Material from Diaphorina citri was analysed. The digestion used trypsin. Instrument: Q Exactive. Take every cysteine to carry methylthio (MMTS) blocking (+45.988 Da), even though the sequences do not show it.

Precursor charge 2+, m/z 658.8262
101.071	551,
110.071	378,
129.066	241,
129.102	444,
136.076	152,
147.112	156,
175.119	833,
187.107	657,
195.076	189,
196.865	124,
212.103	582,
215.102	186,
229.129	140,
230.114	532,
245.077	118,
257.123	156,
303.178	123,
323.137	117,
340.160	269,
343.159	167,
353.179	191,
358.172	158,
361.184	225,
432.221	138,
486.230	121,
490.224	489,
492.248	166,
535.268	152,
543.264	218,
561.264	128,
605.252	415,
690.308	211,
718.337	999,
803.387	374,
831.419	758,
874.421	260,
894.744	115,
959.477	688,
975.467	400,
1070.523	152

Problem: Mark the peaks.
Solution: 101.071 (a2) | 129.066 (b2) | 175.119 (y1) | 212.103 (b3-H2O) | 229.129 (internal QQ-CO) | 230.114 (b3) | 245.077 (internal DE) | 257.123 (internal QQ) | 340.160 (b4-H2O) | 358.172 (b4) | 361.184 (y3) | 486.230 (b5) | 490.224 (y4) | 535.268 (y9-H2O 2+) | 605.252 (y5) | 718.337 (y6) | 831.419 (y7) | 959.477 (y8)

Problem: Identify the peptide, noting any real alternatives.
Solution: GATQQIIDEADR - almost certain
Apparently also in the isolation window: DVQTALEEEQR (2+), giving 215.102 (b2) | 303.178 (y2) | 343.159 (b3) | 432.221 (y3) | 561.264 (y4) | 690.308 (y5) | 803.387 (y6) | 874.421 (y7) | 975.467 (y8)